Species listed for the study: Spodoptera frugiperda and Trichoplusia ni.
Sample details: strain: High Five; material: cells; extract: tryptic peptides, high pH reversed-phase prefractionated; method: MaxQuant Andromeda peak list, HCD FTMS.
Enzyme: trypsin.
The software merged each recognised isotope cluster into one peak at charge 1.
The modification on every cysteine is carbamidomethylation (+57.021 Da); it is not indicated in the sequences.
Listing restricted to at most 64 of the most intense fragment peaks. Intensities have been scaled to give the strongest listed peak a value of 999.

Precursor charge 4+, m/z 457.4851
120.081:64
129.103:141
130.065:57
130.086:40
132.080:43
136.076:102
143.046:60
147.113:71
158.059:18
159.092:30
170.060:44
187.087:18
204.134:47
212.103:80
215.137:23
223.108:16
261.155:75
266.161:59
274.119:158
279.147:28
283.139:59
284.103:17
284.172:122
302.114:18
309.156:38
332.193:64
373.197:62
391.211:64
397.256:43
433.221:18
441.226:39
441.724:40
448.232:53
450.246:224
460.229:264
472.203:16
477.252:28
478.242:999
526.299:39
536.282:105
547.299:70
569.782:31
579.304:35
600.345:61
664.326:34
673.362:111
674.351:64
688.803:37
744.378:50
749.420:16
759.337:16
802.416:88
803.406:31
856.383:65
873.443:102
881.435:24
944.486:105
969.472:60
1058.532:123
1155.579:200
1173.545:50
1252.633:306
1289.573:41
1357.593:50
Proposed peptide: RFSSPPPNAAEFEIHK
Confidence: 99%
Mods: none
Formula: C83H123N23O24
Calculated mass: 1825.9111 Da
Precursor error: +0.1 ppm
Bond coverage: 13 of 15
Measured neutral mass: 1825.911 Da
Labelled peaks: {"b4": 478.242, "y11": 1252.633, "b4-H2O": 460.229, "a4": 450.246, "y10": 1155.579, "y1-H2O": 129.103, "y9": 1058.532, "y2": 284.172, "y5": 673.362, "y8": 944.486, "y7": 873.443, "y6": 802.416, "int. PN": 212.103, "y1": 147.113, "Imm-F": 120.081, "b3": 391.211, "b3-H2O": 373.197, "int. PNA": 283.139, "y2-H2O": 266.161, "y3": 397.256, "y1-NH3": 130.086, "y4": 526.299, "int. PPN": 309.156, "y10-NH3^2+": 569.782, "b5-H2O^2+": 279.147, "b8-H2O^2+": 433.221}